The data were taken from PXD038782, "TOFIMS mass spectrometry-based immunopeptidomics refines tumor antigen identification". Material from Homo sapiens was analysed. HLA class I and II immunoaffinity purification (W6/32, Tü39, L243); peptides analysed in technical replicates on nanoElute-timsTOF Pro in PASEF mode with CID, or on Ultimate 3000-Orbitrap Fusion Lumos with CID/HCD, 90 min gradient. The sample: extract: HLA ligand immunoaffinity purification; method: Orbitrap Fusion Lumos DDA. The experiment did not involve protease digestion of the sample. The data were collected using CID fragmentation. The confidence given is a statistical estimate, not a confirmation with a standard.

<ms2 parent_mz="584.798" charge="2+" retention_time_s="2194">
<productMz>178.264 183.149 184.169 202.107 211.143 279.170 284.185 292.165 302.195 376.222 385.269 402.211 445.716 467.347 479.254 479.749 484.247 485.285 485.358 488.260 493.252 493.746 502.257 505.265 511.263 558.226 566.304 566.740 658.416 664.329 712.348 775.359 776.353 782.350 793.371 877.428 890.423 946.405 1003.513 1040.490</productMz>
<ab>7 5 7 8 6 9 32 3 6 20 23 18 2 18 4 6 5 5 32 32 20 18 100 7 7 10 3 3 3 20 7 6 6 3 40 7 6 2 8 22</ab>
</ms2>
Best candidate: KYKEDEPLF [very high]
Mods: none
Formula: C55H81N11O17
Cleavages seen: 6 of 8
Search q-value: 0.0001
Source protein: Antizyme inhibitor 1 (AZIN1, O14977)
Annotation:
  502.257 b8²⁺
  793.371 b6
  1040.490 y8
  493.252 b8-H2O²⁺
  376.222 y3
  664.329 b5
  493.746 b8-NH3²⁺
  279.170 y2
  1003.513 b8
  505.265 y4
  877.428 y7
  775.359 b6-H2O
  890.423 b7
  211.143 int(PL)
  183.149 int(PL-CO)
  292.165 b2
  445.716 b7²⁺